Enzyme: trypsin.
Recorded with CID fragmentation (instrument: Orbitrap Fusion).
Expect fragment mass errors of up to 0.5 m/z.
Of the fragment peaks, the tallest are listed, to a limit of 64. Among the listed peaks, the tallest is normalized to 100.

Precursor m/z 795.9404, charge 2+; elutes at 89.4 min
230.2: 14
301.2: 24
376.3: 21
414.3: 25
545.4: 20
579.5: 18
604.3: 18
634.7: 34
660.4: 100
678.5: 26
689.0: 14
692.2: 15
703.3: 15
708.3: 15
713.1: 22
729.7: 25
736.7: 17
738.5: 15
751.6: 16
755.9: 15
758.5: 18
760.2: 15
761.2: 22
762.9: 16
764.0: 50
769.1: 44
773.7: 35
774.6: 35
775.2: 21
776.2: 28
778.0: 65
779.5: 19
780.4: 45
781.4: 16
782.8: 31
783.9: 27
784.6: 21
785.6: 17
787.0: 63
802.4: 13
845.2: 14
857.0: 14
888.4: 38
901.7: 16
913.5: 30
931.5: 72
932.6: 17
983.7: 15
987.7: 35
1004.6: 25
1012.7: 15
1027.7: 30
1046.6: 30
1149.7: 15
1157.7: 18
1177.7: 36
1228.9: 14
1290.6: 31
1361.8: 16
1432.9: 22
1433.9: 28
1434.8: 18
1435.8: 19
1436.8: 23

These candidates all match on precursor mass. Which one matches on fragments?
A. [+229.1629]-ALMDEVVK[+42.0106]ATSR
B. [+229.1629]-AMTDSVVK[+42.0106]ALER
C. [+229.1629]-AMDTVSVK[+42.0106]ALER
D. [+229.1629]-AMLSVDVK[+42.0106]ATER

Candidate A.

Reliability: very high
Assignments: 301.2 b(1), 414.3 b(2), 545.4 b(3), 579.5 b(8) 2+, 604.3 y(5), 660.4 b(4), 703.3 y(6), 787.0 parent-H2O 2+, 802.4 y(7), 888.4 b(6), 913.5 y(8)-H2O, 931.5 y(8), 932.6 y(8) isotope, 987.7 b(7), 1046.6 y(9), 1157.7 b(8), 1177.7 y(10), 1290.6 y(11)